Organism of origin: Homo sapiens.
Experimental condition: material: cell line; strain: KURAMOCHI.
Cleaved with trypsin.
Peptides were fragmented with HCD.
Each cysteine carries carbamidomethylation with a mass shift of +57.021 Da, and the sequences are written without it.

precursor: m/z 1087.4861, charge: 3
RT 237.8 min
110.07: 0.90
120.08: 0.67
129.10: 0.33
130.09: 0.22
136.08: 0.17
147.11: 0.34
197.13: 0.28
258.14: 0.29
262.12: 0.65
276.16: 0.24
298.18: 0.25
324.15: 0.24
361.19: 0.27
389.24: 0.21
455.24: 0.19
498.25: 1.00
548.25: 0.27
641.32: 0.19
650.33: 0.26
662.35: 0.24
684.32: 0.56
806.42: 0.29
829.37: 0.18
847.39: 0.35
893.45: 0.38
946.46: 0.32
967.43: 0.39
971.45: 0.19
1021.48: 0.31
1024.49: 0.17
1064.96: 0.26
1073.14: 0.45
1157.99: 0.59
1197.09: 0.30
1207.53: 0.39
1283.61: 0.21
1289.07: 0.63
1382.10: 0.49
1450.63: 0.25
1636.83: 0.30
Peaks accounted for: 147.11 -> y1, 276.16 -> y2, 389.24 -> y3, 662.35 -> y6, 1064.96 -> y19^2+, 1157.99 -> y21^2+, 1207.53 -> y22^2+, 1289.07 -> y23^2+, 1382.10 -> y24^2+, 1450.63 -> y25^2+, 967.43 -> y25^3+, 262.12 -> b2, 361.19 -> b3, 498.25 -> b4, 684.32 -> b5, 847.39 -> b6, 946.46 -> b7, 129.10 -> y1-18, 130.09 -> y1-17, 258.14 -> y2-18, 829.37 -> b6-18, 324.15 -> HW internal, 110.07 -> immonium H, 120.08 -> immonium F, 136.08 -> immonium Y
Candidate peptides:
1) (carb)-AFVHWYVGEGMEEGEFSEAREDMAALEK [90%]
Matched intensity: 71%
Cleavages seen: 11 of 27
Measured neutral mass: 3259.436 Da